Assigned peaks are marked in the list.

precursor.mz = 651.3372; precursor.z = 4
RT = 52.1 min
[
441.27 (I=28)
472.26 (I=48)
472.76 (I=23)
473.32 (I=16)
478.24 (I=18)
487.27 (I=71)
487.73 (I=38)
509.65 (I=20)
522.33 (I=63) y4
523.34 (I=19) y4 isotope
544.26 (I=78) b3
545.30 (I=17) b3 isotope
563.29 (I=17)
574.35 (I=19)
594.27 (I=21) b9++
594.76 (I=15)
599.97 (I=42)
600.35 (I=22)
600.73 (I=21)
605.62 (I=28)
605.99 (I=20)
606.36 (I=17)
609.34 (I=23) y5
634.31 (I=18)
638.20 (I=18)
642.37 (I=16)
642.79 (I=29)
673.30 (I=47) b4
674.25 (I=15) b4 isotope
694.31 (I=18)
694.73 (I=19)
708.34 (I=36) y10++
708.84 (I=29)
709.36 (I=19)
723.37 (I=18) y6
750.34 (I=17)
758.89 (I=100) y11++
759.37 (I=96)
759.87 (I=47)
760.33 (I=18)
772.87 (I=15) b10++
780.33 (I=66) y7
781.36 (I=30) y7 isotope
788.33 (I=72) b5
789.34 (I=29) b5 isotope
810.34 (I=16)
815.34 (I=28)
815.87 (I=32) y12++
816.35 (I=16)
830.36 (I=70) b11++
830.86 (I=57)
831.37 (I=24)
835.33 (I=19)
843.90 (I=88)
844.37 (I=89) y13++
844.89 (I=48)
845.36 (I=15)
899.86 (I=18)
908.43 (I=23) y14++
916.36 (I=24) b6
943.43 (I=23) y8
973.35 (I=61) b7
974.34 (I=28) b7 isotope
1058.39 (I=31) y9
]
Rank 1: (+229.16)-EGQEDQGLTK(+229.16)DYGNSPLHR
Estimated confidence: confident, 99%
Could also be: none
Modified residues: a TMT 6/10/11-plex tag on the N-terminus and a TMT 6/10/11-plex tag on K10 | Formula: C105[13C]8H178N30[15N]2O38 | Mass error: +0.3 ppm | Intensity explained: 48% | Bonds covered: 13 of 18 | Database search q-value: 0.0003 | Order not fixed by the main ion series: E1-Q3, P16-R19

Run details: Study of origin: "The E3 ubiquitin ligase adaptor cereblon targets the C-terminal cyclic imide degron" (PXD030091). The study covers Homo sapiens and Bos taurus. Conditions of this sample: strain: HEK293T; material: cells. Digestion: trypsin. Note that the data were acquired on Orbitrap Fusion Lumos with CID fragmentation. Fragments were measured at unit resolution, so match them within 0.5 m/z.